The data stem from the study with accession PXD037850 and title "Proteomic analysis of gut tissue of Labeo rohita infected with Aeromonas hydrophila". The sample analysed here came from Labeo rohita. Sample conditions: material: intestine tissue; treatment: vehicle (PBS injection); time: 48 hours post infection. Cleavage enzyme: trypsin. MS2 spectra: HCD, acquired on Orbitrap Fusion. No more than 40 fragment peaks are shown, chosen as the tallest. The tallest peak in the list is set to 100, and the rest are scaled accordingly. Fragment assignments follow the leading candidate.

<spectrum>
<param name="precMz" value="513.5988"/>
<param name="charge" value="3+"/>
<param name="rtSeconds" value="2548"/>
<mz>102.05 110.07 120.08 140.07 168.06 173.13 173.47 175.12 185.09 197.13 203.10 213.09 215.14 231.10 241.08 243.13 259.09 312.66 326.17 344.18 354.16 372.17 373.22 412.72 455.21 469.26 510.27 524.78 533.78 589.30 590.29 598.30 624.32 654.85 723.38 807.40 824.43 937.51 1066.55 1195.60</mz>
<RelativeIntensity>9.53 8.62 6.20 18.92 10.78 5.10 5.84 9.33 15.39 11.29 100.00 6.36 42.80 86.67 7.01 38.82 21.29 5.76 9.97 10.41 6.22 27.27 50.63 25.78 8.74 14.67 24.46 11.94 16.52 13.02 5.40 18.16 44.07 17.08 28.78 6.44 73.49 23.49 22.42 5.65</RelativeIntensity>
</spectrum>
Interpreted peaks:
175.12 y1 +R
373.22 y3 +PT
510.27 y4 +H
624.32 y5 +N
312.66 y5^2+
723.38 y6 +V
824.43 y7 +T
412.72 y7^2+
937.51 y8 +I
469.26 y8^2+
1066.55 y9 +E
533.78 y9^2+
1195.60 y10 +E
598.30 y10^2+
654.85 y11^2+ +L
231.10 b2 +TE
344.18 b3 +L
807.40 y7-NH3
524.78 y9-H2O^2+
589.30 y10-H2O^2+
213.09 b2-H2O
326.17 b3-H2O
455.21 b4-H2O
203.10 a2
197.13 int. IT-H2O
215.14 int. IT
241.08 int. EE-H2O
243.13 int. EL
259.09 int. EE
354.16 int. ELE-H2O
372.17 int. ELE
102.05 imm. E
110.07 imm. H
Assignment: TELEEITVNHPTR (prob. 99%)
PTMs: none
Calculated monoisotopic mass: 1537.7736 Da
Error: +0.6 ppm
Share of listed intensity explained: 92%
Bonds covered: 10 of 12
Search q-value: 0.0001
Organism: Labeo rohita
Residues whose order the peaks leave open: T1-E2, P11-T12